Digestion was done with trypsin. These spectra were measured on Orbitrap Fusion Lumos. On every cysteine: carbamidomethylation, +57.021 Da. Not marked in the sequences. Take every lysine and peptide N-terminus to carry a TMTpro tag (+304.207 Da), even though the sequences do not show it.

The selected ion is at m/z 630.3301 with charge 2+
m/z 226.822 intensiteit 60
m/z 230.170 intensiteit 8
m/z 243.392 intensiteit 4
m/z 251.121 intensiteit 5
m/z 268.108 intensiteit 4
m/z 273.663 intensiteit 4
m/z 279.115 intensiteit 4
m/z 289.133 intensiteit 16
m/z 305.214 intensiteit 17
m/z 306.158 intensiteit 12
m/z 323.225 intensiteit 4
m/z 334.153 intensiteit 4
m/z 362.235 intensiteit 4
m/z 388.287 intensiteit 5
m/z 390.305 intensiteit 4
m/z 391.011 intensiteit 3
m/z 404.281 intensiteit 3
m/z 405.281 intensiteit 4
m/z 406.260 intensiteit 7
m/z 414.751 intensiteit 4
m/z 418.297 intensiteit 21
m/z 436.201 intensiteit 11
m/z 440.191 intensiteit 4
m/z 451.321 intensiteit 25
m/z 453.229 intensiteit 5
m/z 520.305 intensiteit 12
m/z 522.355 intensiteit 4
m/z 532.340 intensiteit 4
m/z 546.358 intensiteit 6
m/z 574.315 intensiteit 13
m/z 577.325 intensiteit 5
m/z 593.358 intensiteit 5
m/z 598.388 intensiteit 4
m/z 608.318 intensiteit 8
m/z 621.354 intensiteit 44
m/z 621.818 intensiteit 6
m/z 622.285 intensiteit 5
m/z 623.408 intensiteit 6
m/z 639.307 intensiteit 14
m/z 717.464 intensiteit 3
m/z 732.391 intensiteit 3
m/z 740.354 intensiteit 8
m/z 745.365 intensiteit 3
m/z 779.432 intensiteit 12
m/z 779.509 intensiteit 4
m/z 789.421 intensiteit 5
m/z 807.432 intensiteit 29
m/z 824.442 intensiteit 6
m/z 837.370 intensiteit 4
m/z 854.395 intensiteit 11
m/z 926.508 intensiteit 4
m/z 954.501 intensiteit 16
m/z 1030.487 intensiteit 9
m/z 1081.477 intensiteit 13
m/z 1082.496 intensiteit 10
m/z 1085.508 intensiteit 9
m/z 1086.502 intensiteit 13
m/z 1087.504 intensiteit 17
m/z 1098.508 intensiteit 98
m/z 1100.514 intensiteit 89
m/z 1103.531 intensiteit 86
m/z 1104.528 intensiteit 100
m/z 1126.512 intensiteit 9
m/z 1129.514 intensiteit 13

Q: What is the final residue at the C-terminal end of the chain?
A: Arginine, written R.

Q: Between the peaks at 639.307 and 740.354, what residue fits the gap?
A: Gap: 101.047 | Match: threonine (T) | Residue mass: 101.048

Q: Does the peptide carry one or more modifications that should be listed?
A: No, there is none to report.

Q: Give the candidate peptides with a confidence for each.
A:
  TNTWFMR: 0.99

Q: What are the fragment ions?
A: y_2-NH3 289.133 | intact tag 305.214 | y_2 306.158 | b_1 406.260 | y_3-NH3 436.201 | y_3 453.229 | b_2 520.305 | a_3 593.358 | b_3 621.354 | precursor-NH3^2 621.818 | y_4-NH3 622.285 | y_4 639.307 | y_5 740.354 | a_4 779.432 | b_4-H2O 789.421 | b_4 807.432 | y_6-NH3 837.370 | y_6 854.395 | a_5 926.508 | b_5 954.501

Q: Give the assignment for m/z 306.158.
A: The identity of the m/z 306.158 peak is y_2: the last 2 residues (MR), charge 1+.

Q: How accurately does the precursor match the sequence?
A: By calculation the m/z is 630.3299, which means an error of +0.3 ppm.

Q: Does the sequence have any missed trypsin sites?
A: Missed sites: 0.